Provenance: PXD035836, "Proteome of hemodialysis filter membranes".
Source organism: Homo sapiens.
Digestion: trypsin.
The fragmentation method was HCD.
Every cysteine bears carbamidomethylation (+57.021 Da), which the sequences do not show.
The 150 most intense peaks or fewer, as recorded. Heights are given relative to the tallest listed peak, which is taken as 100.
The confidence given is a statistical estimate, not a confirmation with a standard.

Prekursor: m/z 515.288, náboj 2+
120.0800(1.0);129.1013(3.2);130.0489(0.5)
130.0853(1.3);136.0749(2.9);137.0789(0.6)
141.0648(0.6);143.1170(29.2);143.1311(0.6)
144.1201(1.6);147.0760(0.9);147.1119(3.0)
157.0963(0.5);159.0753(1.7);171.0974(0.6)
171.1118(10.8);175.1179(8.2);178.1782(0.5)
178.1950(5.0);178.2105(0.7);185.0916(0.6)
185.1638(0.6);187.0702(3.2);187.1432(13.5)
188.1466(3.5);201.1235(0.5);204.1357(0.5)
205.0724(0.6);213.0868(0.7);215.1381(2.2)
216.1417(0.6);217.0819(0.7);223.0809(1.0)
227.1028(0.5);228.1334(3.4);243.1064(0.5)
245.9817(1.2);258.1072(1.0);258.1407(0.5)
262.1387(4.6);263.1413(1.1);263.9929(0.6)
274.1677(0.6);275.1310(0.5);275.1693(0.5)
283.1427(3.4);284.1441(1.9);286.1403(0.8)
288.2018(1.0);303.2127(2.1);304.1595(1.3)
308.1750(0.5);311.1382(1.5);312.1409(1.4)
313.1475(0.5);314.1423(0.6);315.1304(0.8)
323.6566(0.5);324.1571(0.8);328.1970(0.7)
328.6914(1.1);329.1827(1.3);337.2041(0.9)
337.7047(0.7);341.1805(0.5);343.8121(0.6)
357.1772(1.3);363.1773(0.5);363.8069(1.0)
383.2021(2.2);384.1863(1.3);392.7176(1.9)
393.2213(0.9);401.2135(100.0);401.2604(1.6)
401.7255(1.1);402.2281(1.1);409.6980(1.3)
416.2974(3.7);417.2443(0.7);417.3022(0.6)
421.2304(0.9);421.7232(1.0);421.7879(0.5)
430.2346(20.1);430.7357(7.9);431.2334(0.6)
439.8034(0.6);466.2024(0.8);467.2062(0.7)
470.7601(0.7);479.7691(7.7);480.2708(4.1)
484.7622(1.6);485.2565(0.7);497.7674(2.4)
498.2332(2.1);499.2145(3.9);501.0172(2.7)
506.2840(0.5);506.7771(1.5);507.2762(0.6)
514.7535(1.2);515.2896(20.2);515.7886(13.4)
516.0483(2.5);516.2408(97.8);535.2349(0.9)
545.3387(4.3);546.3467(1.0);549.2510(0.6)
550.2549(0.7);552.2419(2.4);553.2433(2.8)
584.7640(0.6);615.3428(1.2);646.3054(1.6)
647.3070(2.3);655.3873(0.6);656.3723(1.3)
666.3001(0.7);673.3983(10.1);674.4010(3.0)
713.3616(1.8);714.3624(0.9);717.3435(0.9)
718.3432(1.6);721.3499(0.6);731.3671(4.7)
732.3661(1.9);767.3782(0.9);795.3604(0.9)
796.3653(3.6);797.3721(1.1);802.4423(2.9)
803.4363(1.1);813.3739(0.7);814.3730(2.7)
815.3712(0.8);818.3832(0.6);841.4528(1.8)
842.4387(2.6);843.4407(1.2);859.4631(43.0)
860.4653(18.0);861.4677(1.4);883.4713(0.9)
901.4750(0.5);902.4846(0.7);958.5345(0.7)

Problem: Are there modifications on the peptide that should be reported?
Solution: None to report.

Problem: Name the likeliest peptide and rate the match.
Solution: AVGEQELRK 99%

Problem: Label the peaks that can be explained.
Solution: 859.4631 = y7+, 143.1170 = a2+, 515.2896 = precursor++, 430.2346 = y7++, 860.4653 = y7+ iso1, 515.7886 = precursor++ iso1, 171.1118 = b2+, 673.3983 = y5+, 430.7357 = y7++ iso1, 479.7691 = y8++, 545.3387 = y4+, 480.2708 = y8++ iso1, 416.2974 = y3+, 228.1334 = b3+, 187.0702 = int(GE), 129.1013 = y1-H2O+, 674.4010 = y5+ iso1, 147.1119 = y1+, 802.4423 = y6+, 842.4387 = y7-NH3+, 303.2127 = y2+, 392.7176 = y6-H2O++, 841.4528 = y7-H2O+, 159.0753 = int(GE-CO), 144.1201 = a2+ iso1, 506.7771 = precursor-NH3++, 861.4677 = y7+ iso2, 656.3723 = y5-NH3+, 130.0853 = y1-NH3+, 329.1827 = a4+, 357.1772 = b4+, 843.4407 = y7-NH3+ iso1, 328.6914 = y5-NH3++, 402.2281 = y6++ iso1, 401.7255 = y6++, 421.7232 = y7-NH3++, 258.1072 = int(EQ), 546.3467 = y4+ iso1, 337.2041 = y5++, 421.2304 = y7-H2O++, 393.2213 = y6-H2O++ iso1, 883.4713 = b8+, 315.1304 = int(GEQ), 286.1403 = int(VGE), 958.5345 = y8+, 328.1970 = y5-H2O++, 337.7047 = y5++ iso1, 470.7601 = y8-H2O++, 655.3873 = y5-H2O+, 431.2334 = y7++ iso2, 417.3022 = y3+ iso1, 507.2762 = precursor-NH3++ iso1, 506.2840 = precursor-H2O++, 157.0963 = int(VG)

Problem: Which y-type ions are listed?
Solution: y1, y2, y3, y4, y5, y6, y7 and y8.

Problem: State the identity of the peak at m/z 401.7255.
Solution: m/z 401.7255 is identified as y6++, representing the last 6 residues (EQELRK), charge 2+.

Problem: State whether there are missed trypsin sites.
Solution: 1, C-terminal to R8.

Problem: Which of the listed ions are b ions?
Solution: b2, b3, b4 and b8.